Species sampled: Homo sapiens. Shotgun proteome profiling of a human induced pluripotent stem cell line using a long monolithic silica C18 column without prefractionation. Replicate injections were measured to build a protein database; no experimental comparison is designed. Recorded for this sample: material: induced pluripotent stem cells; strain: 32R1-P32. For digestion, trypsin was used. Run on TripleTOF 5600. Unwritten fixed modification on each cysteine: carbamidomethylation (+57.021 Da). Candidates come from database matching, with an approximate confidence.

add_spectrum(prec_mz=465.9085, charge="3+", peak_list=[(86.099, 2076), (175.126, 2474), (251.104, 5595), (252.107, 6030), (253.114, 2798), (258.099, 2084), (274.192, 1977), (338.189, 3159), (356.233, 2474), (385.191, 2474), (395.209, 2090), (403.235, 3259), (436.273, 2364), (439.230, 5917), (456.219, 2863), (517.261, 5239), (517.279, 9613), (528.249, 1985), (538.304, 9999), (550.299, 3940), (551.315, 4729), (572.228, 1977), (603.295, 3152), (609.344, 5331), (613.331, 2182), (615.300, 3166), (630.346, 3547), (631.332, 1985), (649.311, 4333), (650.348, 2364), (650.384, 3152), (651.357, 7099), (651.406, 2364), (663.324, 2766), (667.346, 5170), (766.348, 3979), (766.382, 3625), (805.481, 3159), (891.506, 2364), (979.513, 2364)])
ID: FPCVVYINEVR
Assignment confidence: firm, 99%
Alternative assignments: none
PTMs: only the fixed ones
Matched intensity: 20%
Cleavages seen: 5 of 10
Protein: Protein virilizer homolog (VIRMA, Q69YN4)
Fragment ions: 274.192 = y2 | 403.235 = y3 | 517.279 = y4 | 630.346 = y5 | 603.295 = b5 | 766.348 = b6 | 613.331 = y5-NH3 | 86.099 = imm. L/I